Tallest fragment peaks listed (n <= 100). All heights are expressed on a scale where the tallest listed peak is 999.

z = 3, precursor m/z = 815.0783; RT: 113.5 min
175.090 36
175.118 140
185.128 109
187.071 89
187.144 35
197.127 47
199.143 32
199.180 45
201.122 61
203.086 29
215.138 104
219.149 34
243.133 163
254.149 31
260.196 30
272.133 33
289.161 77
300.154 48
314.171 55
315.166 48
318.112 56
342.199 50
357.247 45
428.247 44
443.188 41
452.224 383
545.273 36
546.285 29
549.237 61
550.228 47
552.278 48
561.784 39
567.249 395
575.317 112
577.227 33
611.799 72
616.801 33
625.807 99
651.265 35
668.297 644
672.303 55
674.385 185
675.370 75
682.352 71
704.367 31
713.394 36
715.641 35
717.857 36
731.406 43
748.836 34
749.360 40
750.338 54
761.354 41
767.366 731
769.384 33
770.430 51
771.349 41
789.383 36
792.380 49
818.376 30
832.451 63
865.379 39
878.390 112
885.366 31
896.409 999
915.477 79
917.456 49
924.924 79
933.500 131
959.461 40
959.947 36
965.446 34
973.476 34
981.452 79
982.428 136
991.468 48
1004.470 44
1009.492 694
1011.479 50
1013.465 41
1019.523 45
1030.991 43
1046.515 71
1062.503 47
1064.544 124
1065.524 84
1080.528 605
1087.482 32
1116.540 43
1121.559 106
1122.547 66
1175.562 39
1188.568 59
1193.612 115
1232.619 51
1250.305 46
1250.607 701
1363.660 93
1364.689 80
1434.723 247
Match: KADLFVGTTMGEIAIEVTDYNR (99%)
Mods: none; Theoretical neutral mass: 2442.2101 Da; Protein: 3-oxoacyl-(Acyl-carrier-protein) synthase 2 (BATR1942_00925, A0ABM5LTI8); Residues: 96-117; Protein's organism: Bacillus atrophaeus; Neutral mass: 2442.213 Da; Order not fixed by the main ion series: K1-A2
Identified fragments: 896.409 = y7 | 767.366 = y6 | 1250.607 = b12 | 1009.492 = y8 | 668.297 = y5 | 1080.528 = y9 | 567.249 = y4 | 452.224 = y3 | 1434.723 = b14 | 674.385 = b6 | 243.133 = internal EI | 175.118 = y1 | 933.500 = b9 | 1064.544 = b10 | 1193.612 = y10 | 575.317 = b5 | 878.390 = y7-H2O | 185.128 = internal IA | 1121.559 = b11 | 215.138 = internal EI-CO | 625.807 = b12²⁺ | 187.071 = internal AD | 289.161 = y2 | 682.352 = b13²⁺ | 1122.547 = y20²⁺ | 832.451 = b8 | 549.237 = y4-H2O | 201.122 = internal VT | 318.112 = internal MGE | 314.171 = internal EIA | 750.338 = y6-NH3 | 342.199 = internal IEV | 300.154 = internal ADL | 315.166 = b3 | 552.278 = b11-H2O²⁺ | 550.228 = y4-NH3 | 428.247 = b4 | 731.406 = b7 | 749.360 = y6-H2O | 713.394 = b7-H2O | 651.265 = y5-NH3 | 272.133 = y2-NH3 | 616.801 = b12-H2O²⁺

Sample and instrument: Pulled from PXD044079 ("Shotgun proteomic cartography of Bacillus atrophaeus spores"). Taxonomy: Bacillus atrophaeus ATCC 9372. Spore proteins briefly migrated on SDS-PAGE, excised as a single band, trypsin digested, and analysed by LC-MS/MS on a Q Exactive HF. Digestion was done with trypsin. Spectrometer: Q Exactive HF.